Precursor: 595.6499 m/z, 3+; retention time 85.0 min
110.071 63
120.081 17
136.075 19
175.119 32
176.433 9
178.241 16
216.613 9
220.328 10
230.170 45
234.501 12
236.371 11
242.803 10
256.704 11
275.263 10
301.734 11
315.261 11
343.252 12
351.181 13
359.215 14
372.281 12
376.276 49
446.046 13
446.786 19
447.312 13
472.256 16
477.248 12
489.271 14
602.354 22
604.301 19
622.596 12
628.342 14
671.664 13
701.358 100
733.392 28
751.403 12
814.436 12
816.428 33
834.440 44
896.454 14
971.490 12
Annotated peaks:
175.119 y1
604.301 y6
701.358 y7
351.181 y7^2
814.436 y8
489.271 b2
602.354 b3
733.392 b4
834.440 b5
971.490 b6
816.428 b5-18
477.248 b6-18^2
110.071 immonium H
230.170 whole tag
Sequences that fit:
1. [TMT6plex]-MQIMTHLPGAVSDR (0.99)
Mods: a TMT 6/10/11-plex tag on the N-terminus; Molecular formula: C73[13C]4H130N21[15N]O22S2; Calculated monoisotopic mass: 1783.9276 Da; Precursor error: +0.2 ppm; Share of listed intensity explained: 55%; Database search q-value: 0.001; Species: Felis catus; Observed mass: 1783.928 Da; Residues whose order the peaks leave open: M1-Q2, G9-D13

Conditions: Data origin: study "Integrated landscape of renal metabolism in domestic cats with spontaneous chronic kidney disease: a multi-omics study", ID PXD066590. Biological source: Felis catus. Recorded for this sample: material: kidney medulla. Proteolysis: trypsin. MS instrument: Orbitrap Fusion Lumos.